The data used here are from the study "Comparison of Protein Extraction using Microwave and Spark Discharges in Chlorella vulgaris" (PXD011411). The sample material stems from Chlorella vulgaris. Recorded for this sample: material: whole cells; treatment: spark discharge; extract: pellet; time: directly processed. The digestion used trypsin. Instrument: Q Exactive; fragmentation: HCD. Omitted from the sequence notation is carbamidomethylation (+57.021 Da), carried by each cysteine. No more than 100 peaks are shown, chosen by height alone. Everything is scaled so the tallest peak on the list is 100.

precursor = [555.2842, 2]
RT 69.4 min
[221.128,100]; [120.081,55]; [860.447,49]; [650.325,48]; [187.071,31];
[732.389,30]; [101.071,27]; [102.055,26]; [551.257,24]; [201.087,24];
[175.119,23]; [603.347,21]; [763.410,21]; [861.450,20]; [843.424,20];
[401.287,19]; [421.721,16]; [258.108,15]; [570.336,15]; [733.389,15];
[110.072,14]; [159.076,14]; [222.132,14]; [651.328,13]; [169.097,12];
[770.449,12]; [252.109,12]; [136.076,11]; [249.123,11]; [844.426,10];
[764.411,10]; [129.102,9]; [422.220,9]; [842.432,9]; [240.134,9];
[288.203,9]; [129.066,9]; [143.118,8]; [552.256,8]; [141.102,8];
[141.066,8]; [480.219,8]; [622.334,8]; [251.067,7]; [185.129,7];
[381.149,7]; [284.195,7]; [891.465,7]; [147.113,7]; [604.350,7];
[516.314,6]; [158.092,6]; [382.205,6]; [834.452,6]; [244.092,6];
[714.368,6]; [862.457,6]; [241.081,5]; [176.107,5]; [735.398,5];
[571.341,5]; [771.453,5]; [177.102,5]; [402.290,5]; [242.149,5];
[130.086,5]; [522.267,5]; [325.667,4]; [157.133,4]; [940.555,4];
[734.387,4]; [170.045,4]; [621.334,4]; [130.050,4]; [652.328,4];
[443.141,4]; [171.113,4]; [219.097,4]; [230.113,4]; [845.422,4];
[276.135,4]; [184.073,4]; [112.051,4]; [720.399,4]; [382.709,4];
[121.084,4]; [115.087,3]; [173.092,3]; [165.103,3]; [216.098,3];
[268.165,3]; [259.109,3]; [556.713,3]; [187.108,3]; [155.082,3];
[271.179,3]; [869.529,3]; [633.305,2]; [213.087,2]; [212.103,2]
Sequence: HNEVAVLAGEA [fairly confident]
Mods: none
Theoretical neutral mass: 1108.5513 Da
Precursor mass error: +2.3 ppm
Intensity explained: 27%
Cleavages seen: 8 of 10
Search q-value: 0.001
Protein match: SOUL heme-binding protein (D9Q98_007456, A0A9D4TL97)
Specificity: one end was not made by the enzyme
Assignments: b6 (650.325), immonium E (102.055), b5 (551.257), y2-H2O (201.087), b7 (763.410), y3-H2O (258.108), immonium H (110.072), b6 iso1 (651.328), b2 (252.109), b7 iso1 (764.411), b5 iso1 (552.256), b4 (480.219), a6 (622.334), b3 (381.149), int AVL (284.195), b9 (891.465), b7(2+) (382.205), b8 (834.452), int LAG (242.149), b6(2+) (325.667), b6 iso2 (652.328), y2 (219.097), b5(2+) (276.135), b7(2+) iso1 (382.709), y3-H2O iso1 (259.109), b6-NH3 (633.305)